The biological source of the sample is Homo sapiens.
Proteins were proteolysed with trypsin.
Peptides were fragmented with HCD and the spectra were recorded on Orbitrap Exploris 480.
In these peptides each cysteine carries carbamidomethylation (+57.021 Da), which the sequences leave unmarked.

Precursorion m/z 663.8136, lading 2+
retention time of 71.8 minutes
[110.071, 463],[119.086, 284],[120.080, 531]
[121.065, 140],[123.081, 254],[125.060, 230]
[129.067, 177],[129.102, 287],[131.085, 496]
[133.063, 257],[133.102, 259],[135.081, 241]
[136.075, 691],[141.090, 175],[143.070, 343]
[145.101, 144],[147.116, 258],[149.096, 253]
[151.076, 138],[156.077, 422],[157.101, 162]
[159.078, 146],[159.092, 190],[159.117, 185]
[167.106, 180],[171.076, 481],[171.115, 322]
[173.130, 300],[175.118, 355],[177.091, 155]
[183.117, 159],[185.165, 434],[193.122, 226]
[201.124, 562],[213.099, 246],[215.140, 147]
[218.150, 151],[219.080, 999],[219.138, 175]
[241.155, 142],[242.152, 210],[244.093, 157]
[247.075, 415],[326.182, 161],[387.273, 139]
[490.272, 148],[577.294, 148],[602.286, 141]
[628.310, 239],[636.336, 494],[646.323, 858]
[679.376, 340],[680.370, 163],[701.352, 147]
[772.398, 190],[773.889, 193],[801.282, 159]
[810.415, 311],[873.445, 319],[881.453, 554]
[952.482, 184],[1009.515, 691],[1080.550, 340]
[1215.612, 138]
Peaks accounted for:
m/z 175.118: y1
m/z 387.273: y3
m/z 679.376: y5
m/z 810.415: y6
m/z 881.453: y7
m/z 952.482: y8
m/z 1009.515: y9
m/z 1080.550: y10
m/z 247.075: b2
m/z 219.080: a2
m/z 136.075: immonium Y
Interpretation: DMAGAAMYELVR
Confidence: confident, 99%
Mass error: +1.4 ppm | Share of listed intensity explained: 27% | Cleavages seen: 8 of 11 | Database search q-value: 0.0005 | Protein match: V-type proton ATPase catalytic subunit A (ATP6V1A, P38606) | Taxon: Homo sapiens | Neutral mass: 1325.613 Da | Peptide ends: one end was not made by the enzyme | Residues whose order the peaks leave open: D1-M2, Y8-E9, L10-V11